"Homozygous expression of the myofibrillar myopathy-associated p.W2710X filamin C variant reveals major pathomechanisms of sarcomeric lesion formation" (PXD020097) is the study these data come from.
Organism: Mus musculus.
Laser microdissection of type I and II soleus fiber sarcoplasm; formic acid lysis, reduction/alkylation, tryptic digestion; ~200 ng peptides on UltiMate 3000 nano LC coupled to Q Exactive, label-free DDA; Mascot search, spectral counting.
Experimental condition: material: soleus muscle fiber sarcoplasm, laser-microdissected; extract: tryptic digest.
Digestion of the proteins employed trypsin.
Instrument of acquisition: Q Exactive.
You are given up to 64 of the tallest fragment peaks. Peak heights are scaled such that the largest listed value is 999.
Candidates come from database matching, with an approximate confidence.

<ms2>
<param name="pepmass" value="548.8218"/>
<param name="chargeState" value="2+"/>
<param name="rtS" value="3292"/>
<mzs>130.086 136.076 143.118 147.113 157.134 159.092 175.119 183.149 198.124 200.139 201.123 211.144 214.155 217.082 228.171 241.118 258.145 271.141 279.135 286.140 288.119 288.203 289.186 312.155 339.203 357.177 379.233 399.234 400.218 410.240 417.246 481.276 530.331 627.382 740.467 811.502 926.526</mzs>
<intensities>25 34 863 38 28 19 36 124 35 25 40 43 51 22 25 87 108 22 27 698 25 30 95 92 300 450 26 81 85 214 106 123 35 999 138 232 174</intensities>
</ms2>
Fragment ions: 175.119 -> y1, 288.203 -> y2, 417.246 -> y3, 627.382 -> y5, 740.467 -> y6, 926.526 -> y8, 357.177 -> b4, 399.234 -> y3-H2O, 400.218 -> y3-NH3, 143.118 -> a2, 214.155 -> a3, 183.149 -> IP-CO internal, 211.144 -> IP internal
Matches: {"LGADIIPELR": "50%", "LGDAIIPELR": "30%", "LGADIPIELR": "10%"}
Precursor neutral mass: 1095.629 Da